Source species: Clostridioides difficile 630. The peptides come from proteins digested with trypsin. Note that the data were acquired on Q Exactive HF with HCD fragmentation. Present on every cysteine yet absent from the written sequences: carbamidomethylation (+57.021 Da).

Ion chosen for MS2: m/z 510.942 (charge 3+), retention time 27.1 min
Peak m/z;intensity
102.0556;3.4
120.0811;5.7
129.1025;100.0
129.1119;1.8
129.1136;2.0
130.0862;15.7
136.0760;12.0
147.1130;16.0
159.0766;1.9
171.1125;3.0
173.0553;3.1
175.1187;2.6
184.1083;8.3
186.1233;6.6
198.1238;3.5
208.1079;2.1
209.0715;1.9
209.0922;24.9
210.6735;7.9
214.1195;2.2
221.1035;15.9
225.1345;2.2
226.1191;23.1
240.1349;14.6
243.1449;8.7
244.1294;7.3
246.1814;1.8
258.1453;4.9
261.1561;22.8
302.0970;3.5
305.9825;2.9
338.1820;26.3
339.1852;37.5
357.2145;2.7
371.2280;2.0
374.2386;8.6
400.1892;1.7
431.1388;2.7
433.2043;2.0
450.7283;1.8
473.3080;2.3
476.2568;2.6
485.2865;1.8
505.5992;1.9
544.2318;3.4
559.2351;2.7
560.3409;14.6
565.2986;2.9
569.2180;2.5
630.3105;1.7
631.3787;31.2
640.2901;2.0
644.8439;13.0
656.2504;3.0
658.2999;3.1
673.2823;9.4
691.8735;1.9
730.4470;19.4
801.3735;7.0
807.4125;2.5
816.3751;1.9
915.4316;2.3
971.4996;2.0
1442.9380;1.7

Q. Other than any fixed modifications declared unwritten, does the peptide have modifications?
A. No, there is none to report.

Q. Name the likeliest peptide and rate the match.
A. NKGDEEKVASVLNK (99%)

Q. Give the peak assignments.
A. 147.11 -> y1 | 261.16 -> y2 | 374.24 -> y3 | 473.31 -> y4 | 560.34 -> y5 | 631.38 -> y6 | 730.45 -> y7 | 644.84 -> y12(2+) | 243.14 -> b2 | 544.23 -> b5 | 673.28 -> b6 | 801.37 -> b7 | 450.73 -> b8(2+) | 129.10 -> y1-H2O | 130.09 -> y1-NH3 | 244.13 -> y2-NH3 | 357.21 -> y3-NH3 | 485.29 -> y9-H2O(2+) | 225.13 -> b2-H2O | 226.12 -> b2-NH3 | 656.25 -> b6-NH3 | 240.13 -> int VAS-H2O | 258.15 -> int VAS | 302.10 -> int GDE | 371.23 -> int ASVL | 431.14 -> int GDEE | 102.06 -> immonium E